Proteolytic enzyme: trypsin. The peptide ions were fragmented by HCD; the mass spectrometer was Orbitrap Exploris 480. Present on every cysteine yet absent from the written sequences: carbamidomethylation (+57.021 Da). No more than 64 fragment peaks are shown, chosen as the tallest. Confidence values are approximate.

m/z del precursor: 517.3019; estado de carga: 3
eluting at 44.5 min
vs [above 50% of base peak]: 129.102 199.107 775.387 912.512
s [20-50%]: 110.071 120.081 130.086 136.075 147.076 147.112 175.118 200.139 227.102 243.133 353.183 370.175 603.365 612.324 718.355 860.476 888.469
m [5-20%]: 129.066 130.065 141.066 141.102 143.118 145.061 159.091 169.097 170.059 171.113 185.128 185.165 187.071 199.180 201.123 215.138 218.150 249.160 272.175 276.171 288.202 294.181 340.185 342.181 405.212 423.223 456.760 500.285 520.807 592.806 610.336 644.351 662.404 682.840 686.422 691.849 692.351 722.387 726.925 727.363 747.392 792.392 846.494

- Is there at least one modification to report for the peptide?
  Nope.

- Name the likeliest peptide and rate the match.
  PELVAKPELQNIAK (99%)

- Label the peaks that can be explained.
  y1 = 147.112, y2 = 218.150, y6 = 686.422, y8 = 912.512, y8(2+) = 456.760, y9(2+) = 520.807, y12(2+) = 662.404, y13(2+) = 726.925, b2 = 227.102, b3 = 340.185, b11(2+) = 610.336, y1-H2O = 129.102, y1-NH3 = 130.086, y2-H2O = 200.139, y2-NH3 = 201.123, a2 = 199.107

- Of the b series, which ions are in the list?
  b2, b3 and b11.

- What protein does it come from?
  BnaCnng34690D protein (BnaCnng34690D, A0A078J7H4, Brassica napus), residues 135 to 148; the same sequence is also encoded elsewhere (other genes: 1).

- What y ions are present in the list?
  y1, y2, y6, y8, y9, y12 and y13.